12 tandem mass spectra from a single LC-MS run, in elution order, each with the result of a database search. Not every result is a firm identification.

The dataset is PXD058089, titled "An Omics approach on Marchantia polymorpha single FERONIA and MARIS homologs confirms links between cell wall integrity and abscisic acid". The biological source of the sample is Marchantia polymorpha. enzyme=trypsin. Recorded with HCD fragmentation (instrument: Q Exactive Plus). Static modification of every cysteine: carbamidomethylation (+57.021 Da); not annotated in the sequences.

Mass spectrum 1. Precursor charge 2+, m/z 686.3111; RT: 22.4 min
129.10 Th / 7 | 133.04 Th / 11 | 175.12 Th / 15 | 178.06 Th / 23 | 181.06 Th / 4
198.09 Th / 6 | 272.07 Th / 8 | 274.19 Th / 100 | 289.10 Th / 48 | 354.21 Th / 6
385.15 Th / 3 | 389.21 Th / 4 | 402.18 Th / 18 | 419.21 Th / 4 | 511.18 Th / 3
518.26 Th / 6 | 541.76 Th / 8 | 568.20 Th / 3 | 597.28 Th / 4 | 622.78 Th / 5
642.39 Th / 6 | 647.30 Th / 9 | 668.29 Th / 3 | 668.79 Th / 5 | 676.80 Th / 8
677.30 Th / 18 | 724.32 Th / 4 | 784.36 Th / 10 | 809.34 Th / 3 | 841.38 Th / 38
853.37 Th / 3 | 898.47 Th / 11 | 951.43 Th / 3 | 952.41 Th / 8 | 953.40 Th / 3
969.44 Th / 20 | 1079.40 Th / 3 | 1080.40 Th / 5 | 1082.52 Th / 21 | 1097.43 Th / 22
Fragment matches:
mz,ion
175.12,y1 +R
274.19,y2 +V
389.21,y3 +D
518.26,y4 +E
647.30,y5 +E
784.36,y6 +H
841.38,y7 +G
969.44,y8 +Q
1082.52,y9 +L
541.76,y9^2
289.10,b2 +CQ
402.18,b3 +L
724.32,b6 +QGH
853.37,b7 +E
1097.43,b9 +ED
951.43,y8-18
952.41,y8-17
597.28,y10-17^2
272.07,b2-17
385.15,b3-17
1080.40,b9-17
133.04,a1
676.80,precursor-18^2
677.30,precursor-17^2
511.18,int HEED
Peptide call: CQLQGHEEDVR as its M+1 isotope, 99%
Explained intensity: 81%
Backbone bonds with an ion: 9 of 10
Precursor neutral mass: 1370.608 Da (M+1 peak)

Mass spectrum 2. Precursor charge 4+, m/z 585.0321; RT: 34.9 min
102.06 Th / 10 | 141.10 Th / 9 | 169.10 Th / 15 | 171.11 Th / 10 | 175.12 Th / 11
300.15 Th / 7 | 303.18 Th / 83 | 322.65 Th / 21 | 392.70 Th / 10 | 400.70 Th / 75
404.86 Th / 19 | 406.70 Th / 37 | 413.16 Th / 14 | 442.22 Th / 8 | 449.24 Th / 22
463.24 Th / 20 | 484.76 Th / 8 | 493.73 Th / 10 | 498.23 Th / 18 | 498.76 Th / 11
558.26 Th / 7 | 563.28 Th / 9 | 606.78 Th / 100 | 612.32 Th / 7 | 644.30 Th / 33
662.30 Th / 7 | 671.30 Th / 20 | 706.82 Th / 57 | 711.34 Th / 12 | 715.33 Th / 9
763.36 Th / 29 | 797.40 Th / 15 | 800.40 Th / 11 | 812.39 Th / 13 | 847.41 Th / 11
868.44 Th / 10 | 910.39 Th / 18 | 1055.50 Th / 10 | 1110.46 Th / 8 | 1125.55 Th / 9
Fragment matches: no ion series assigned
Peptide call: unidentified
Precursor neutral mass: 2336.099 Da

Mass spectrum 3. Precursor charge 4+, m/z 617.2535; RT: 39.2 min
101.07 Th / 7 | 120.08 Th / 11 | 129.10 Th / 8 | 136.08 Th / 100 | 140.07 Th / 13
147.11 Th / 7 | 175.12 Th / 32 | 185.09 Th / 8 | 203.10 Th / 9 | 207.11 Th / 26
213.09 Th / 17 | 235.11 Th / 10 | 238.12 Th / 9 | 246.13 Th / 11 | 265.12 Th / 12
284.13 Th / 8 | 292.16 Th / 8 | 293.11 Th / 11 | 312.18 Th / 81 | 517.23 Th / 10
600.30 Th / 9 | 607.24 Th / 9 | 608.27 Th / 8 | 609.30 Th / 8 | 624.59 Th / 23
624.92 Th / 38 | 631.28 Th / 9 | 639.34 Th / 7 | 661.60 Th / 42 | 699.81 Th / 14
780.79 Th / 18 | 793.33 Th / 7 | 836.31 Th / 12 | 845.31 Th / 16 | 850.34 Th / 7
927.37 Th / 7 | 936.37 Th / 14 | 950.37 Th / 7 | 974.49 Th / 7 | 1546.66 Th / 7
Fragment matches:
mz,ion
175.12,y1 +R
312.18,y2 +H
292.16,y4^2 +RD
517.23,y8^2
631.28,y10^2 +ID
699.81,y11^2 +H
850.34,y14^2 +DAD
936.37,y16^2 +GD
624.59,y16^3
927.37,y16-18^2
213.09,b2-18
284.13,b3-18
203.10,a2
207.11,int AY-28
235.11,int AY
265.12,int YE-28
293.11,int YE
136.08,immonium Y
624.92,y16^3 iso1
Peptide call: ETAYEGDDADHIDDGYDRDHR as its M+1 isotope, 90%
Explained intensity: 66%
Backbone bonds with an ion: 8 of 20
Precursor neutral mass: 2464.985 Da (M+1 peak)

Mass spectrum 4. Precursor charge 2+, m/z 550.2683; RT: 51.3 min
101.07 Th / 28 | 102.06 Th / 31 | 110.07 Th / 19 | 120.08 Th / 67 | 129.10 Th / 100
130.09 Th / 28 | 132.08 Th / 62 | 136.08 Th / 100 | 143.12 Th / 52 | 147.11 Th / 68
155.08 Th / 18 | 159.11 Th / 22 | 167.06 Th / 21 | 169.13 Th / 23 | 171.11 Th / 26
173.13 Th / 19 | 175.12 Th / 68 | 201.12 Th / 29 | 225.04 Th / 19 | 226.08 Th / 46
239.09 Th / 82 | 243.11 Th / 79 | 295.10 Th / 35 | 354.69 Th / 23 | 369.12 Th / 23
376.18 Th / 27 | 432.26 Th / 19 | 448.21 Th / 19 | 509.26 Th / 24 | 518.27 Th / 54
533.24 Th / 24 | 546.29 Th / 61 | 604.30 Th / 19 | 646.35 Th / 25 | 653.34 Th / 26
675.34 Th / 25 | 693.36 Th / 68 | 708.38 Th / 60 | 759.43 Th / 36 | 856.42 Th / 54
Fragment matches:
mz,ion
147.11,y1 +K
376.18,y3 +ND
546.29,y5 +GL
693.36,y6 +F
856.42,y7 +Y
243.11,b2 +NQ
129.10,y1-18
130.09,y1-17
226.08,b2-17
101.07,immonium Q
120.08,immonium F
136.08,immonium Y
Peptide call: NQYFGLNDK as its M+1 isotope, 99%
Explained intensity: 45%
Backbone bonds with an ion: 5 of 8
Precursor neutral mass: 1098.522 Da (M+1 peak)

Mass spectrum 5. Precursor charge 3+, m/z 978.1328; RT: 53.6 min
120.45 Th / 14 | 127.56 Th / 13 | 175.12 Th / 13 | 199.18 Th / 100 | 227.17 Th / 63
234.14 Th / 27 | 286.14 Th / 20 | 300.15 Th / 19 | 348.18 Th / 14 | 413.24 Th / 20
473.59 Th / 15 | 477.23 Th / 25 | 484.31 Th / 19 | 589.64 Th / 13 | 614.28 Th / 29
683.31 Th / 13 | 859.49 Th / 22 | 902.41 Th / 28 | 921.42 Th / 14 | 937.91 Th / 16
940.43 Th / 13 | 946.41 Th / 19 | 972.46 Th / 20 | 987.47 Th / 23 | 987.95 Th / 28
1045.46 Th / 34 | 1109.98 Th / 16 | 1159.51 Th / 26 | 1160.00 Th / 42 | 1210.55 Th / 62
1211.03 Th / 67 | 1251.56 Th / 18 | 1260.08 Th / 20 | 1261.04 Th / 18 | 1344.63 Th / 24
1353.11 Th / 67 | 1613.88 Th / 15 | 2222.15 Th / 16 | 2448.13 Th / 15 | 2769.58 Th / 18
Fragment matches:
mz,ion
234.14,y2 +SK
477.23,y4 +QD
614.28,y5 +H
1159.51,y11
987.95,y18^2
1045.46,y19^2 +D
1160.00,y21^2 +TQ
1210.55,y22^2 +T
1260.08,y23^2 +V
1353.11,y25^2 +GE
902.41,y25^3
227.17,b2 +LL
413.24,b4 +GE
972.46,b18^2
921.42,y17-18^2
1251.56,y23-17^2
199.18,a2
286.14,int GEV
300.15,int LGE
Peptide call: LLGEVTTQDDKIDESQNGSSSLHQDSK as its M+1 isotope, 90%
Explained intensity: 62%
Backbone bonds with an ion: 11 of 26
Precursor neutral mass: 2931.377 Da (M+1 peak)

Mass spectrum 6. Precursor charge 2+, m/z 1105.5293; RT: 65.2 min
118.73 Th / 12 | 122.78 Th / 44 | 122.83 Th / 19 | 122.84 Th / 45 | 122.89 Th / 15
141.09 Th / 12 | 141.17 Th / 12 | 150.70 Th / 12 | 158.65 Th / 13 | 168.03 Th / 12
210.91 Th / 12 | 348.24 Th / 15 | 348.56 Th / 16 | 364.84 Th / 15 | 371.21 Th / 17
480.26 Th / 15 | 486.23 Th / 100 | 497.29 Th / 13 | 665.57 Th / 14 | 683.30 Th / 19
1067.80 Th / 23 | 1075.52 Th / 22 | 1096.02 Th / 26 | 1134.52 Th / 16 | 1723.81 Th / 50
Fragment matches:
mz,ion
497.29,y4
1075.52,y10
1723.81,y16
371.21,b3 +RVD
486.23,b4 +D
1134.52,b10
480.26,y4-17
1096.02,precursor-18^2
Peptide call: RVDDGTFTIEPSYSGSPPQR as its M+1 isotope, 60%
Precursor neutral mass: 2209.044 Da (M+1 peak)

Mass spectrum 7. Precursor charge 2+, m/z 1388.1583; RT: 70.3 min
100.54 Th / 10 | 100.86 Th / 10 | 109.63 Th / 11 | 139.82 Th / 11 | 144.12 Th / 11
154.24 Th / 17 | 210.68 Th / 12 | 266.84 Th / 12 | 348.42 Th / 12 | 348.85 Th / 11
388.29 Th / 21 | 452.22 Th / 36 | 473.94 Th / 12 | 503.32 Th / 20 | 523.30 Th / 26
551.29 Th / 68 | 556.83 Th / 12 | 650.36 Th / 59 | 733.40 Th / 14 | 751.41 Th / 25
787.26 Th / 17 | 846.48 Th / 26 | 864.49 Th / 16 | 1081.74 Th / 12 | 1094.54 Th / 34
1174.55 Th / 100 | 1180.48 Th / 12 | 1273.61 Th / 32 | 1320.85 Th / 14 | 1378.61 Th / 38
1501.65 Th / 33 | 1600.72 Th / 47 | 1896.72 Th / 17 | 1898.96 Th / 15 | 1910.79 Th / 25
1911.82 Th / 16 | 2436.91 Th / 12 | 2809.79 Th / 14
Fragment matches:
mz,ion
388.29,y3 +LKK
503.32,y4 +D
1174.55,y10
1273.61,y11 +V
1910.79,y16
452.22,b4
551.29,b5 +V
650.36,b6 +V
751.41,b7 +T
864.49,b8 +I
1094.54,b10 +DD
1501.65,b13 +YED
733.40,b7-18
846.48,b8-18
523.30,a5
Peptide call: LNSHVVTIDDYEDVPENSEDDLKK as its M+1 isotope, 90%
Explained intensity: 60%
Backbone bonds with an ion: 10 of 23
Precursor neutral mass: 2774.302 Da (M+1 peak)

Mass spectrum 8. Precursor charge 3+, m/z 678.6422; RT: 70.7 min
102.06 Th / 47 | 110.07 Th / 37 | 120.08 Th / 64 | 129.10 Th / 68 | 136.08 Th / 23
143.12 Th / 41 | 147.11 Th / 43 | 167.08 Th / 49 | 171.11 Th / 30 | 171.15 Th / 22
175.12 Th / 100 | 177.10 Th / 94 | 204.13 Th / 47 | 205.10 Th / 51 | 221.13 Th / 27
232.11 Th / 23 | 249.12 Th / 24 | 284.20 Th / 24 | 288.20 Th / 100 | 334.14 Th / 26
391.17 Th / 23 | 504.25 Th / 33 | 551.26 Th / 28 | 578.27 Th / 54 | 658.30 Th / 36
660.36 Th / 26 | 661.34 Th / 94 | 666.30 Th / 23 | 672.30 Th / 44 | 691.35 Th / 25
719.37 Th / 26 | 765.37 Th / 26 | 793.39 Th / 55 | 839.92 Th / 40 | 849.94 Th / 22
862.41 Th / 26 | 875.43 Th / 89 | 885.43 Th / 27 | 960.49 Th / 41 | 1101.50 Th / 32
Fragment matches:
mz,ion
175.12,y1 +R
578.27,y5
691.35,y6 +I
885.43,y8 +GH
1101.50,y10 +TD
551.26,y10^2
658.30,y12^2 +DV
765.37,y14^2 +TL
232.11,a2
672.30,precursor-18^3
102.06,immonium E
110.07,immonium H
Peptide call: QMEDTLDVTDGHITNMGR as its M+1 isotope, 90%
Explained intensity: 28%
Backbone bonds with an ion: 7 of 17
Precursor neutral mass: 2032.905 Da (M+1 peak)

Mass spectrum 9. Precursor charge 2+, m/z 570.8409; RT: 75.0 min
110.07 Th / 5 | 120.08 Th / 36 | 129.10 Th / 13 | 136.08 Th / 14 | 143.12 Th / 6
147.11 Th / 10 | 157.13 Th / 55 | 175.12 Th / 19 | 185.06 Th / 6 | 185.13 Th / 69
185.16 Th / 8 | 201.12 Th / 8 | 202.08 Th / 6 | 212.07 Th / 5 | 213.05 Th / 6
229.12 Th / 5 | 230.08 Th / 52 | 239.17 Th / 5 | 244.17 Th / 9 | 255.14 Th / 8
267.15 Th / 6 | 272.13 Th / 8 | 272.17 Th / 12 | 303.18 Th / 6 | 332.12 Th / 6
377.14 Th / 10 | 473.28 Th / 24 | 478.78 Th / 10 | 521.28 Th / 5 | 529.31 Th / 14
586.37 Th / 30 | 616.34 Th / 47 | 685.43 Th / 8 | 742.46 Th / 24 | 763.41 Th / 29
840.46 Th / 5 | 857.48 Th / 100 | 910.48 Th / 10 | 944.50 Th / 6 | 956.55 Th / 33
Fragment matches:
mz,ion
175.12,y1 +R
303.18,y2 +Q
473.28,y4 +GI
586.37,y5 +L
685.43,y6 +V
742.46,y7 +G
857.48,y8 +N(deam)
956.55,y9 +V
478.78,y9^2
185.13,b2 +AL
840.46,y8-17
157.13,a2
272.13,int VN(deam)G
Peptide call: ALVN(deam)GVLGIQR, 99%
Precursor error: +0.9 ppm
Explained intensity: 53%
Backbone bonds with an ion: 8 of 10
Precursor neutral mass: 1139.667 Da

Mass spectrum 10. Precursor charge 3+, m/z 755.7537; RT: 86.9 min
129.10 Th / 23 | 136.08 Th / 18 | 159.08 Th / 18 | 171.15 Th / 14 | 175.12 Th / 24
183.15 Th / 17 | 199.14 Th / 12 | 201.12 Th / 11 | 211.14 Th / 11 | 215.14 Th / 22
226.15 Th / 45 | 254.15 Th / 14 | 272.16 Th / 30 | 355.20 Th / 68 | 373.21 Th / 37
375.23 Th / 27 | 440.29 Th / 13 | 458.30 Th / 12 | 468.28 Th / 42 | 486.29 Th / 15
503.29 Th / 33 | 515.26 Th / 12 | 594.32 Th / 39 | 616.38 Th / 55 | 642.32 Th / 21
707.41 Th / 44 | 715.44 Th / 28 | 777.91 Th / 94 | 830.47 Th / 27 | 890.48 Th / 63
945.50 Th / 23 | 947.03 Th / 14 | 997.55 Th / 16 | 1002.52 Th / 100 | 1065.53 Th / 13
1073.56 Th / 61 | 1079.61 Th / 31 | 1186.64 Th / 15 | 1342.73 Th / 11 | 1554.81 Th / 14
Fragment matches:
mz,ion
175.12,y1 +R
375.23,y3 +SI
503.29,y4 +Q
616.38,y5 +L
715.44,y6 +V
830.47,y7 +D
945.50,y8 +D
1002.52,y9 +G
1073.56,y10 +A
1186.64,y11 +L
1342.73,y13 +GV
1554.81,y15 +PN(deam)
777.91,y15^2
890.48,y17^2 +PK
947.03,y18^2 +I
997.55,y19^2 +T
159.08,b2 +TG
272.16,b3 +L
373.21,b4 +T
486.29,b5 +I
1079.61,b11
254.15,b3-18
355.20,b4-18
468.28,b5-18
458.30,a5
183.15,int IP-28
201.12,int SI
211.14,int IP
215.14,int LT
226.15,int PK
440.29,int TIPK
594.32,int PKPN(deam)GV
Peptide call: TGLTIPKPN(deam)GVLAGDDVLQSIR, 95%
Precursor error: +0.7 ppm
Explained intensity: 87%
Backbone bonds with an ion: 16 of 21
Precursor neutral mass: 2264.239 Da

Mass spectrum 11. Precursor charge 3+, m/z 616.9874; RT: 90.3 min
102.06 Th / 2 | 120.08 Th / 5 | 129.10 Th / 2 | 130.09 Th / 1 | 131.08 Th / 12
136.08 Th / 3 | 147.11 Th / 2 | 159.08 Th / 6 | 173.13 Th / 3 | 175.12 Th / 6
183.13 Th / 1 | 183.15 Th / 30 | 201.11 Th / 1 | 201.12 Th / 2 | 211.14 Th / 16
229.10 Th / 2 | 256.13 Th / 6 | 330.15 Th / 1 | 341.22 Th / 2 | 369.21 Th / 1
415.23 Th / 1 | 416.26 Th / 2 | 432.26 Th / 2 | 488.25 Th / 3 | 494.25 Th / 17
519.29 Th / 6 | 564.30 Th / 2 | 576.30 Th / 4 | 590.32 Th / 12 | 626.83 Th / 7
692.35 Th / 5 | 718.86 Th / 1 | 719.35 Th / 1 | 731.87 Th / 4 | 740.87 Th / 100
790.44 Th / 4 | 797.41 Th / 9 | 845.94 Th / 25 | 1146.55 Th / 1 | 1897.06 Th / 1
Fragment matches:
mz,ion
175.12,y1 +R
432.26,y4 +SAV
519.29,y5 +S
590.32,y6 +A
790.44,y8 +SL
576.30,y11^2 +PLE(na)
626.83,y12^2 +T
692.35,y13^2 +M
740.87,y14^2 +P
797.41,y15^2 +L
845.94,y16^2 +P
564.30,y16^3
159.08,b2 +SA
256.13,b3 +P
369.21,b4 +L
1146.55,b11
415.23,y4-17
731.87,y14-18^2
131.08,a2
341.22,a4
173.13,int SL-28
183.15,int PL-28
201.11,int PM-28
201.12,int SL
211.14,int PL
229.10,int PM
330.15,int PMT
Peptide call: SAPLPMTPLESLASSAVR, carrying a sodium ion in place of a proton (+21.982 Da) at an undetermined site, 90%
Precursor neutral mass: 1847.940 Da

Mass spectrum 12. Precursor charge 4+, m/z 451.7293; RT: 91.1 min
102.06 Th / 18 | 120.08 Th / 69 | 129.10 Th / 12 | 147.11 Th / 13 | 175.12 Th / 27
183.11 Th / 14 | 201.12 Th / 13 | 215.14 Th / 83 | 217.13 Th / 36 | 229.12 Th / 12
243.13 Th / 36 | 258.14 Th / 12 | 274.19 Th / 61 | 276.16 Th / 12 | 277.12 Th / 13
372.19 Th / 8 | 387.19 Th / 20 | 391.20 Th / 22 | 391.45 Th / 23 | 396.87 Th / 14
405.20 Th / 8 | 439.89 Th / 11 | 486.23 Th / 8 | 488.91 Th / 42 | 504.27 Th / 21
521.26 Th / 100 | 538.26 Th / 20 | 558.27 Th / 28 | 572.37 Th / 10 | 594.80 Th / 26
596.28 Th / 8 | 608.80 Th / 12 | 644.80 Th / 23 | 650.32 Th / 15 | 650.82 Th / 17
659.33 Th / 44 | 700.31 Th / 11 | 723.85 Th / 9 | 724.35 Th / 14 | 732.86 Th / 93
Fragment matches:
mz,ion
175.12,y1 +R
274.19,y2 +V
538.26,y10^2
594.80,y11^2 +L
659.33,y12^2 +E
732.86,y13^2 +F
391.20,y14^4 +P
243.13,b2 +IE
650.32,y12-18^2
723.85,y13-18^2
724.35,y13-17^2
215.14,a2
277.12,int FE
102.06,immonium E
120.08,immonium F
391.45,y14^4 iso1
650.82,y12-18^2 iso1
Peptide call: IEPFELPAVLGPNDVR, carrying a calcium ion in place of two protons (+37.947 Da) at an undetermined site, 40%
Precursor neutral mass: 1802.888 Da